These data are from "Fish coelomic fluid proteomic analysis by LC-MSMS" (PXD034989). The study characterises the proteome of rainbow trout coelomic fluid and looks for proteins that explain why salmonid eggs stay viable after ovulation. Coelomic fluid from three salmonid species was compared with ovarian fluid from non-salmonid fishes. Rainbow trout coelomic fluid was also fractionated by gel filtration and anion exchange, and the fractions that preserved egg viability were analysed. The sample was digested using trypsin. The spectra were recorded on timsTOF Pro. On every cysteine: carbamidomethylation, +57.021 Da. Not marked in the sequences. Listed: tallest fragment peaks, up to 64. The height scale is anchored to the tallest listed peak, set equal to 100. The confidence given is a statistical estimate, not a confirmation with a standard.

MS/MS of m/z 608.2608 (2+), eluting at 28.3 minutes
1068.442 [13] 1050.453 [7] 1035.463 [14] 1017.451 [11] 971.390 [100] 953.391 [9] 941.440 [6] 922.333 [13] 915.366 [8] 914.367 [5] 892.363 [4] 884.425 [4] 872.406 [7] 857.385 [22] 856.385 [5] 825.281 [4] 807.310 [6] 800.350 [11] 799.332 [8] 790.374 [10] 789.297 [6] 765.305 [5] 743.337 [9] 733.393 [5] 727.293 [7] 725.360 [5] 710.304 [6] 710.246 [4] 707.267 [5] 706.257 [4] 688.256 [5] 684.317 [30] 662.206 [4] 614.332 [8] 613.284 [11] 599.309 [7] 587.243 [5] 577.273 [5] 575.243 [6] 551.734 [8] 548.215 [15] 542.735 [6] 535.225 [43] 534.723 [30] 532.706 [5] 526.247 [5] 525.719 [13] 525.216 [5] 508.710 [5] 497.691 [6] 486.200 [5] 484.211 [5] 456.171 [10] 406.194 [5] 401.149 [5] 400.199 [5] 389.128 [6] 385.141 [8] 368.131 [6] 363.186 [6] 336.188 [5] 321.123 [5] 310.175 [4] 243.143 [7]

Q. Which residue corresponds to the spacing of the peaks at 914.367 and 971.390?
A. The interval measures 57.023 and matches glycine (G), residue mass 57.021.

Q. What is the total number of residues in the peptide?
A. 11 residues.

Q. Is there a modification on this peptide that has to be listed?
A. Negative.

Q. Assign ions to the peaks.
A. 971.390 is y(9), 684.317 is y(6), 534.723 is y(10) 2+, 1068.442 is y(10), 525.719 is y(10)-H2O 2+, 613.284 is y(5), 456.171 is int PGDDA, 363.186 is y(3), 389.128 is int DDAS, 486.200 is y(9) 2+, 914.367 is y(8), 526.247 is y(4)

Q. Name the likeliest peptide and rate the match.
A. {"FPGDDASYTDK": "99%"}

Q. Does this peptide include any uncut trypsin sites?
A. No.

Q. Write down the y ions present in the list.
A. y3, y4, y5, y6, y8, y9 and y10.

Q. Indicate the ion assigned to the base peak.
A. m/z 971.390, ion y(9), the last 9 residues (GDDASYTDK), charge 1+.